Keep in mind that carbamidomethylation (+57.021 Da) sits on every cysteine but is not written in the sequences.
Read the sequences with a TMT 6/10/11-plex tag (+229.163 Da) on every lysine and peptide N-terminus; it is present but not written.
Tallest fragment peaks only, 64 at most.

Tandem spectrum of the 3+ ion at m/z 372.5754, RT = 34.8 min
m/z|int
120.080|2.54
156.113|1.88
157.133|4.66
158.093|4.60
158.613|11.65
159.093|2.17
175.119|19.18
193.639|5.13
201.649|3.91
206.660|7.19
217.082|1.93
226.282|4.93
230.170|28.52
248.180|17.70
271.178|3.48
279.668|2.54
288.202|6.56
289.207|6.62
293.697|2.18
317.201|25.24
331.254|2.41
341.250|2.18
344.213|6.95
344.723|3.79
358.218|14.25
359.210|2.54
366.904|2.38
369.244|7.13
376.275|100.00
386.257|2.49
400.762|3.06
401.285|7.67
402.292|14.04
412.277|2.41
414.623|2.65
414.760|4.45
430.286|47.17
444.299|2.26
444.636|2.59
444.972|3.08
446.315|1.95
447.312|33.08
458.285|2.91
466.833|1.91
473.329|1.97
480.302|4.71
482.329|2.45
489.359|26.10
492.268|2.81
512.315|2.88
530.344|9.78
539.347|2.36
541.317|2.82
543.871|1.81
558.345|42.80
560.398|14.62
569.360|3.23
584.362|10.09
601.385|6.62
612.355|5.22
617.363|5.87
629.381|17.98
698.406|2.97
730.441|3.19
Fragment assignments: 230.170 is intact tag | 175.119 is y1 | 358.218 is b4²⁺ | 401.285 is y3 | 288.202 is y2 | 617.363 is y5 | 193.639 is b1²⁺ | 158.093 is y1-NH3 | 414.760 is b5²⁺ | 271.178 is y2-NH3 | 569.360 is b3-NH3 | 730.441 is y6 | 698.406 is b4-NH3 | 512.315 is y4-H2O | 482.329 is b2-NH3 | 366.904 is parent-NH3³⁺ | 293.697 is b3²⁺
Peptide matches:
  RLSELLR [90%]
Chemical formula: C46[13C]4H91N14[15N]O13; Precursor mass error: +1.6 ppm; Bonds covered: 6 of 6; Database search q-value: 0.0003; Residues whose order the peaks leave open: none

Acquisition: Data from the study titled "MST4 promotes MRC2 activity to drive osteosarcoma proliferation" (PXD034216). Source organism: Homo sapiens. Conditions of this sample: strain: SaOS-2; material: osteosarcoma cells; tmt mix: MST4 overexpression and empty vector control, three replicates each. The proteins had been digested by trypsin. Measured on Orbitrap Fusion (HCD).